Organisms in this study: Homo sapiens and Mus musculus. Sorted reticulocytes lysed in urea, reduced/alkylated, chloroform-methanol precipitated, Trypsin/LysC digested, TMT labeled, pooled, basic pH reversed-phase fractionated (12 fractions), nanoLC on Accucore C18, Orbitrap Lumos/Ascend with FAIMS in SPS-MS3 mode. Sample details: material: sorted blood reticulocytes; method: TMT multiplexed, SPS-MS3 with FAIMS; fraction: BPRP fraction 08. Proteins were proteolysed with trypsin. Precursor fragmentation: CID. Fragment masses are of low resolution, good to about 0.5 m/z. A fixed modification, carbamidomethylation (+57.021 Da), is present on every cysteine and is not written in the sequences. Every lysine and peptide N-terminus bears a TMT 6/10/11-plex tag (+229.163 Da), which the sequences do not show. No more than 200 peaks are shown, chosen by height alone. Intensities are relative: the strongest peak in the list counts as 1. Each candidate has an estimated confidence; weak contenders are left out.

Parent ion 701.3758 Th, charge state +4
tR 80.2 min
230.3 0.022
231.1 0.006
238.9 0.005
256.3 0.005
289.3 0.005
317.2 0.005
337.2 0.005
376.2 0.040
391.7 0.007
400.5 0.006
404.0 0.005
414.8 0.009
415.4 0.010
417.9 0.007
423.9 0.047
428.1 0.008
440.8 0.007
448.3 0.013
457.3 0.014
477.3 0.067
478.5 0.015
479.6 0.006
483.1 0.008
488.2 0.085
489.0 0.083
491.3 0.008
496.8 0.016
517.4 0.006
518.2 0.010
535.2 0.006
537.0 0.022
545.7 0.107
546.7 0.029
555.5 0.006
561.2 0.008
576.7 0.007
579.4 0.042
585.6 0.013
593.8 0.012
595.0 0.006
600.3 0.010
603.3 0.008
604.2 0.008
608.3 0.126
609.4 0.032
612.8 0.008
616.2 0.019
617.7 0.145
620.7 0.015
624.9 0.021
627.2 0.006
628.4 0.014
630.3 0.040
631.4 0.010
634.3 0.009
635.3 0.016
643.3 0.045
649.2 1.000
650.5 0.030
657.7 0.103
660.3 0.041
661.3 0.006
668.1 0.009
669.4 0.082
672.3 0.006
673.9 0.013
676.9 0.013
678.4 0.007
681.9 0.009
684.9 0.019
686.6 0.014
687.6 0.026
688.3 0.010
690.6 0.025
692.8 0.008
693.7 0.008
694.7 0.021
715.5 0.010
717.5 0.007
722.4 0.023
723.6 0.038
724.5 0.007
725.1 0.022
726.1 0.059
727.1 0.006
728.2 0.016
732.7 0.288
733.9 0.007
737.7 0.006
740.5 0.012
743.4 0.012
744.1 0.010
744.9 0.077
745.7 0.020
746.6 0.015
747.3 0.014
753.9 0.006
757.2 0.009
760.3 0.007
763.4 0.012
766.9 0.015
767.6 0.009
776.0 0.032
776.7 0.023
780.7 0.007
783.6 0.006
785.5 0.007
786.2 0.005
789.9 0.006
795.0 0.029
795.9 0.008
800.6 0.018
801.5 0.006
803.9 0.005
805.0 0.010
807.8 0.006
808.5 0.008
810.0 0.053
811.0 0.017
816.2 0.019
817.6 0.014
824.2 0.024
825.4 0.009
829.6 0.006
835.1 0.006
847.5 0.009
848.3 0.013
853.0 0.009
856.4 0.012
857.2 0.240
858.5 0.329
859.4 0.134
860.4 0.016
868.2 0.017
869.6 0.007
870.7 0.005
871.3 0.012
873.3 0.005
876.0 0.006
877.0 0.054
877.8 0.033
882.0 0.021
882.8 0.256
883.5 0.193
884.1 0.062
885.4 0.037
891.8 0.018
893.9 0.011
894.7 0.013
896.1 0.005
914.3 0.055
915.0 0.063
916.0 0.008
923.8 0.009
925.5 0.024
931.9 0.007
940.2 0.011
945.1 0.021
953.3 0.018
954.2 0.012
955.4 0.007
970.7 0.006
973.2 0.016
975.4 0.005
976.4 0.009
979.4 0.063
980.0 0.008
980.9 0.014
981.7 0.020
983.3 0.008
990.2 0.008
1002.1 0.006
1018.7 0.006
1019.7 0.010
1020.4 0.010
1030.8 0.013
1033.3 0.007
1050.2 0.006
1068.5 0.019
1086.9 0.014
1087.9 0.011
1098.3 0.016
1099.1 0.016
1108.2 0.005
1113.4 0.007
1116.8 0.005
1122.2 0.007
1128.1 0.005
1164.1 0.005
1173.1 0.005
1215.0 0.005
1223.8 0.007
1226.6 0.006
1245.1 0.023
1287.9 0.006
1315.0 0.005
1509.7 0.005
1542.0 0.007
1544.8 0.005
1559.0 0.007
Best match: no confident match